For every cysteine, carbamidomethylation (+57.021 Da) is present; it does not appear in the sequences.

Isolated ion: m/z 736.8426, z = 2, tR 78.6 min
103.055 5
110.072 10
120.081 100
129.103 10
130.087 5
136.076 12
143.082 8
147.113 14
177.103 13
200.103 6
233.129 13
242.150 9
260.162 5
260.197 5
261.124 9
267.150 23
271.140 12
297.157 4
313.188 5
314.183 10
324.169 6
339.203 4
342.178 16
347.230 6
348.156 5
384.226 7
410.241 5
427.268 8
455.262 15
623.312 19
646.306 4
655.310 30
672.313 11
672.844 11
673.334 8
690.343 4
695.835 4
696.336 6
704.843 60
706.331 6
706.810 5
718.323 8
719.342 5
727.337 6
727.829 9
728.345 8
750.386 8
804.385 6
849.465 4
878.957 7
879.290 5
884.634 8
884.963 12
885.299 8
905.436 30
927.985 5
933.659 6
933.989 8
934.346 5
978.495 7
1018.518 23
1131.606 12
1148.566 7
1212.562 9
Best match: YPSM(+15.99)EVM(+15.99)QQSIK
Certainty: 0.99
Lower-ranked matches: none
Modifications: oxidation on M4 and oxidation on M7 | Elemental formula: C62H101N15O22S2 | Precursor error: +1.3 ppm | Explained intensity: 31% | Measured neutral mass: 1471.671 Da
Annotation:
103.055 5 ?
110.072 10 ?
120.081 100 ?
129.103 10 y(1)-H2O
130.087 5 y(1)-NH3
136.076 12 imm Y
143.082 8 ?
147.113 14 y(1)
177.103 13 ?
200.103 6 ?
233.129 13 a(2)
242.150 9 ?
260.162 5 ?
260.197 5 y(2)
261.124 9 b(2)
267.150 23 ?
271.140 12 ?
297.157 4 ?
313.188 5 ?
314.183 10 ?
324.169 6 ?
339.203 4 ?
342.178 16 ?
347.230 6 y(3)
348.156 5 b(3)
384.226 7 ?
410.241 5 ?
427.268 8 ?
455.262 15 ?
623.312 19 y(11)-CH4SO++
646.306 4 y(11)-H2O++
655.310 30 y(11)++
672.313 11 ?
672.844 11 ?
673.334 8 ?
690.343 4 ?
695.835 4 ?
696.336 6 ?
704.843 60 precursor-CH4SO++
706.331 6 ?
706.810 5 ?
718.323 8 ?
719.342 5 ?
727.337 6 ?
727.829 9 ?
728.345 8 ?
750.386 8 y(6)
804.385 6 ?
849.465 4 ?
878.957 7 ?
879.290 5 ?
884.634 8 ?
884.963 12 ?
885.299 8 ?
905.436 30 ?
927.985 5 ?
933.659 6 ?
933.989 8 ?
934.346 5 ?
978.495 7 y(8)
1018.518 23 ?
1131.606 12 ?
1148.566 7 y(10)-CH4SO
1212.562 9 y(10)

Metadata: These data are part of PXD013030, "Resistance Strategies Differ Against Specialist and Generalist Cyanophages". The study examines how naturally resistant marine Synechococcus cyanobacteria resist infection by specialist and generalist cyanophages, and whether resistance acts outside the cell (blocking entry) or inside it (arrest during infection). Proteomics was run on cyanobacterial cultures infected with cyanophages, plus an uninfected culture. Experimental condition: organism: Synechococcus; treatment: cyanophage infection. The proteins had been digested by trypsin. Instrument: Q Exactive (fragmentation by HCD).